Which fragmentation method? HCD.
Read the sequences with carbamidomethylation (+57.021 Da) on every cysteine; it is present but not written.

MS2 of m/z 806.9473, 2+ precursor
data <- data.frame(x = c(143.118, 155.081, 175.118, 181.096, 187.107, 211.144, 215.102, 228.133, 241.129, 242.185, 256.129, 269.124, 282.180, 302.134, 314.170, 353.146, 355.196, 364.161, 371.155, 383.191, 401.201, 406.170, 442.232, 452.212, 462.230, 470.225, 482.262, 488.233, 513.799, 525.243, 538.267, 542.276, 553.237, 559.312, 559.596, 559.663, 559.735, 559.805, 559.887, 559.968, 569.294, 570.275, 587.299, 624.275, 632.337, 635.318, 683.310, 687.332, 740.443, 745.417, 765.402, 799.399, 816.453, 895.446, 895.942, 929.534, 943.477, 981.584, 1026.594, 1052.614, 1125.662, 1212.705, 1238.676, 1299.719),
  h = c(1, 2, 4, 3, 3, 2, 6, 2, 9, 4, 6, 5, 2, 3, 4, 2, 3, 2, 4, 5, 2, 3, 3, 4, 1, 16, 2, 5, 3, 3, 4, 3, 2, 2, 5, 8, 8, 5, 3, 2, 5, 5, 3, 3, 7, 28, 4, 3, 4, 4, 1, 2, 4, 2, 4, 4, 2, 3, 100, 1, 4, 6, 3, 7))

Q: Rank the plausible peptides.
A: VDVSSVPLAIGLTGQ(deam)R (prob. 99%)

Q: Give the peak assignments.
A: 175.118 y1 | 187.107 a2 | 211.144 int(PL) | 215.102 b2 | 282.180 int(PLA) | 302.134 int(DVS) | 314.170 b3 | 383.191 b4-H2O | 401.201 b4 | 462.230 y4 | 470.225 b5-H2O | 488.233 b5 | 513.799 y10(2+) | 569.294 b6-H2O | 587.299 b6 | 632.337 y6 | 745.417 y7 | 816.453 y8 | 929.534 y9 | 1026.594 y10 | 1125.662 y11 | 1212.705 y12 | 1299.719 y13

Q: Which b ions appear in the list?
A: b2, b3, b4, b5 and b6.

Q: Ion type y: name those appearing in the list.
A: y1, y4, y6, y7, y8, y9, y10, y11, y12 and y13.

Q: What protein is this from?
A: RNA-binding protein 39 (RBM39, Q14498), residues 202 to 217.

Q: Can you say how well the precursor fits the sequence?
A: The calculated m/z equals 806.9489; accordingly, the error equals -1.9 ppm.